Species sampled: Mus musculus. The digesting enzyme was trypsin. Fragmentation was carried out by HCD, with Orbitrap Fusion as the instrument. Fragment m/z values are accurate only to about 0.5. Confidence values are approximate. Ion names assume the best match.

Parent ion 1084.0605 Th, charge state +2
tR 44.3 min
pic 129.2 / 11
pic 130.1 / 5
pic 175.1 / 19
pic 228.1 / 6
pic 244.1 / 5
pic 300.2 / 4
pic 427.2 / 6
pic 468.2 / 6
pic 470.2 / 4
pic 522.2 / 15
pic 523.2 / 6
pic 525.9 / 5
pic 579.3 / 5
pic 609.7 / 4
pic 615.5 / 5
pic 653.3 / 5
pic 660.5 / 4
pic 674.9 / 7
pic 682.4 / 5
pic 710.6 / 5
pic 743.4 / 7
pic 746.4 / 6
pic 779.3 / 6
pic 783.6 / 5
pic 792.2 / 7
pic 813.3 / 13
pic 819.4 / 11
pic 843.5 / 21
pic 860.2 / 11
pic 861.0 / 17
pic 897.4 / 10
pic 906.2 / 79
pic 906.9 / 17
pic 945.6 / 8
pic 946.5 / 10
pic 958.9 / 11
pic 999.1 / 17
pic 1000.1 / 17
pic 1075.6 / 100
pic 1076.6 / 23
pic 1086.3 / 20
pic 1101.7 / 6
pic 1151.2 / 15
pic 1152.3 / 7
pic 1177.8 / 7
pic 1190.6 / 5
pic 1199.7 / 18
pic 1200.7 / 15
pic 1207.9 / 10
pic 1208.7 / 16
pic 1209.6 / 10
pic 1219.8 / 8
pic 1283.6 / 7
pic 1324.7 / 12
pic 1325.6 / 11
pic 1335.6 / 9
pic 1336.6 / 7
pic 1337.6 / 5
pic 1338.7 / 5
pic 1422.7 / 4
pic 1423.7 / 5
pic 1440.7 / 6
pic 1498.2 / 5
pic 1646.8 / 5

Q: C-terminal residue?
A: Arginine (R)

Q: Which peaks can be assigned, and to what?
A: y1 (175.1); b4-NH3 (427.2); y4 (522.2); y4 M+1 (523.2); b12^2+ (674.9); y7 (819.4); b7 (843.5); y16^2+ (906.2); b17^2+ (946.5); y10 (1076.6); b10 (1190.6); y12 (1324.7); y12 M+1 (1325.6); y13-NH3 (1422.7)

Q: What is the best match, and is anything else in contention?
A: KIDSQRDFTVASPAEFVTR
Certainty: 98%